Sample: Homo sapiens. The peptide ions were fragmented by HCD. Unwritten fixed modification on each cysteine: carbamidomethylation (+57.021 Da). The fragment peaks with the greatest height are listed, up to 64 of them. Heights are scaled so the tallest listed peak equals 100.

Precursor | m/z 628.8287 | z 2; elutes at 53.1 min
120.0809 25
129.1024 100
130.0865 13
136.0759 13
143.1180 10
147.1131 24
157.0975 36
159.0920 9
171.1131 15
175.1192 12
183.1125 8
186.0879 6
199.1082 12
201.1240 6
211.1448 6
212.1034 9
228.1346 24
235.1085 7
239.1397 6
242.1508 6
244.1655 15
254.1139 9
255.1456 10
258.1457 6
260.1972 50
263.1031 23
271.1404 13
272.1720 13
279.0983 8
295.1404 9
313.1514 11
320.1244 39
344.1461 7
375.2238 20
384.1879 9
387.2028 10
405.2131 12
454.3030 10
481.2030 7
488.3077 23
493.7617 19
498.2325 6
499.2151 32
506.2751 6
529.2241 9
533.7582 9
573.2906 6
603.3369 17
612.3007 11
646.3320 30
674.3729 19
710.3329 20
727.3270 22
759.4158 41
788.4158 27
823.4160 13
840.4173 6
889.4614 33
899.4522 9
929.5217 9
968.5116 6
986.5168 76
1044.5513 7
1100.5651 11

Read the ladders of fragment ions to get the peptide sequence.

Since the precursor at m/z 628.8287 has charge 2+, its neutral mass is 1255.643 Da.

y ladder, starting at 19.018 for water plus a proton, read from the C-terminus:
y1 147.1131: +128.0953 = K
y2 260.1972: +113.0841 = L/I
y3 375.2238: +115.0266 = D
y4 488.3077: +113.0839 = L/I
y5 603.3369: +115.0292 = D
y6 674.3729: +71.0360 = A
y7 788.4158: +114.0429 = N
y8 889.4614: +101.0456 = T
y9 986.5168: +97.0554 = P
y10 1100.5651: +114.0483 = N
End of the y ladder to MH+: 156.09 = a gap consistent with R, or G + V

b-ion ladder, read starting at the N-terminus, from a single proton (1.007):
b ion 157.0975: +156.0902 = a gap consistent with R, or G + V
b ion 271.1404: +114.0429 = N

These steps get as far as <gap 156.0902>NPTNADLDLK, leaving the gaps open. L = Leu or Ile.

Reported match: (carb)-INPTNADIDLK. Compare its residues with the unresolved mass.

(carb)-I weighs 156.090, for the gap of 156.0902.
Calculated mass 1255.641 Da; observed 1255.643 Da.

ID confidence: 0.99
Peak annotations:
129.10	a1
986.52	y9
260.20	y2
157.10	b1
889.46	y8
499.22	internal PTNAD
788.42	y7
147.11	y1
488.31	y4
375.22	y3
674.37	y6
493.76	y9²⁺
603.34	y5
171.11	internal PT-CO
130.09	y1-NH3
271.14	b2
199.11	internal PT
313.15	internal NPT
1100.57	y10
612.30	internal PTNADI
295.14	internal NPT-H2O
254.11	b2-NH3
384.19	internal PTNA
212.10	internal NP
344.15	internal DID
968.51	y9-H2O
186.09	internal NA